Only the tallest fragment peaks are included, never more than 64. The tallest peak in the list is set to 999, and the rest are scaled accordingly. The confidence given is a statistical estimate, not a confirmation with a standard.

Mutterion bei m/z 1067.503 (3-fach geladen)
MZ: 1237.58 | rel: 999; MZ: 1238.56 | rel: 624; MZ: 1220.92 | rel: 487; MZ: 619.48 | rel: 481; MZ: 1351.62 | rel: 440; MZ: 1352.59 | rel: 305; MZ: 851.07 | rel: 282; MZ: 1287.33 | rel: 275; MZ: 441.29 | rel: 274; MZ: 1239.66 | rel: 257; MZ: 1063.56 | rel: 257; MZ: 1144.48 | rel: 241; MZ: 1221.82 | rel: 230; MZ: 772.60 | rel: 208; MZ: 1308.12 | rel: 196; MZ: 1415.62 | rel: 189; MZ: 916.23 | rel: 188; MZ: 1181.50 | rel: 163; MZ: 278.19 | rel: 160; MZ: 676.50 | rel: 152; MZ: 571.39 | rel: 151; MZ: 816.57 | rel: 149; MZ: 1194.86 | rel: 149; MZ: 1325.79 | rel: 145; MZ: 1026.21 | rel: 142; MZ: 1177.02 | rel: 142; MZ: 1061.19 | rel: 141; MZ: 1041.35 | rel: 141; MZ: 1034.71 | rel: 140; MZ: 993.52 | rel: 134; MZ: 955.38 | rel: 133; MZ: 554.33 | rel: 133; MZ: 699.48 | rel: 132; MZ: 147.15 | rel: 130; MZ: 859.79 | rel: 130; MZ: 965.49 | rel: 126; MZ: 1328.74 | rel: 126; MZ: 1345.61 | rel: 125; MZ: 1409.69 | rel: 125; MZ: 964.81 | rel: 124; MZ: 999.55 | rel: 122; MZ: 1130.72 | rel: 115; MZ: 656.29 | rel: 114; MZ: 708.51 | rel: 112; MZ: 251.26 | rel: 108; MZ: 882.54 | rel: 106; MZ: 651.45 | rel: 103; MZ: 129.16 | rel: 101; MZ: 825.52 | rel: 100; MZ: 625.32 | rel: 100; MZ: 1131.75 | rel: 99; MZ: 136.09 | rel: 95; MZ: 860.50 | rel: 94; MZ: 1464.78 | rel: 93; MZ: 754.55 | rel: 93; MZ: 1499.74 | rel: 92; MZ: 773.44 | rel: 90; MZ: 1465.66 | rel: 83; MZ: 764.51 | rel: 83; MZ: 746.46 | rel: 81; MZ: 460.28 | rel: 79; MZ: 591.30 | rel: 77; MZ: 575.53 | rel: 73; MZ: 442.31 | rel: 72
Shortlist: {"LHSLSISSDTTADSFSSLNPEEQEALYMK": "firm, 99%"}
Molecular formula: C137H214N34O52S | Monoisotopic mass: 3199.4867 Da | Matched intensity: 48% | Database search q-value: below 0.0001 | Species: Mus musculus | Precursor neutral mass: 3199.487 Da
Identified fragments: y1-H2O at 129.16 | Y immonium at 136.09 | y1 at 147.15 | b2 at 251.26 | y2 at 278.19 | y3 at 441.29 | y3 M+1 at 442.31 | y4 at 554.33 | y10²⁺ at 619.48 | y5 at 625.32 | b6 at 651.45 | y11²⁺ at 676.50 | b14-H2O²⁺ at 699.48 | b14²⁺ at 708.51 | b16-H2O²⁺ at 816.57 | b8 or b16²⁺ at 825.52 | y7 at 882.54 | y8-H2O at 993.52 | y10 at 1237.58 | y10 M+1 at 1238.56 | b13 at 1328.74 | y11 at 1351.62 | y11 M+1 at 1352.59 | b14 at 1415.62 | y12 at 1464.78 | y12 M+1 at 1465.66

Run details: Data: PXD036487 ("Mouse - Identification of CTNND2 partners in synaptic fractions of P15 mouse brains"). The sample was prepared from Mus musculus. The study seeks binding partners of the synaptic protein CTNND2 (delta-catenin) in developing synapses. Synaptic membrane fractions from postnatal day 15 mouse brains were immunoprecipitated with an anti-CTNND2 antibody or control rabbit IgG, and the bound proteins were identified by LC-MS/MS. Sample conditions: strain: Swiss; material: brain synaptic membrane fraction; time: postnatal day 15. Proteins were subjected to digestion with trypsin. Fragmentation by HCD; spectra measured on Orbitrap Fusion. Fragment m/z values are accurate only to about 0.5.